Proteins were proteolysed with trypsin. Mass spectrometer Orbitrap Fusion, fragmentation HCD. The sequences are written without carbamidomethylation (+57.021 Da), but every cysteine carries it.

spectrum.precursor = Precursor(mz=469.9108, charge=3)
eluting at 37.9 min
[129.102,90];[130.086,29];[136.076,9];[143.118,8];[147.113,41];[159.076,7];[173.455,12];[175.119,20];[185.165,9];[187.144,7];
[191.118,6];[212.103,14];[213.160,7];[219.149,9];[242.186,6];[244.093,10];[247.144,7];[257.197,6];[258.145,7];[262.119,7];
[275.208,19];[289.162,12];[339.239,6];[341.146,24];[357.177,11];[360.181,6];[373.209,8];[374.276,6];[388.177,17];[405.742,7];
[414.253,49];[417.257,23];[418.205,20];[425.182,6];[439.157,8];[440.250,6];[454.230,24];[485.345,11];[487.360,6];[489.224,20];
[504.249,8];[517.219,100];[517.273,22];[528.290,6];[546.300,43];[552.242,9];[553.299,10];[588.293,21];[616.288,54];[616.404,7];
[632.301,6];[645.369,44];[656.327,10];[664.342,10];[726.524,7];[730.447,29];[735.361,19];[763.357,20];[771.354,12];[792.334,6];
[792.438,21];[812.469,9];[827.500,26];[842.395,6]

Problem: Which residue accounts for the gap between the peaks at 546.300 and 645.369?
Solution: Gap 99.069: valine (V), residue mass 99.068.

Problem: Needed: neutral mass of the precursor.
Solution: The m/z less the proton mass (1.00728), all multiplied by 3, is 1406.711 Da.

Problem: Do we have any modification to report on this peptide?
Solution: No, none.

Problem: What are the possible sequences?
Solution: RCAEVFVENRK, 0.99

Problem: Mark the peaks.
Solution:
147.113: y1+
417.257: y3+
546.300: y4+
645.369: y5+
792.438: y6+
388.177: b3+
517.219: b4+
616.288: b5+
763.357: b6+
129.102: y1-H2O+
130.086: y1-NH3+
528.290: y4-H2O+
360.181: a3+
489.224: a4+
588.293: a5+
735.361: a6+
Probable co-eluting peptide: IPNEIVKK, charge 2, m/z 470.80; its peaks: y2+ 275.208, y3+ 374.276, b4+ 454.230, y4+ 487.360, y5+ 616.404, y6+ 730.447, y7+ 827.500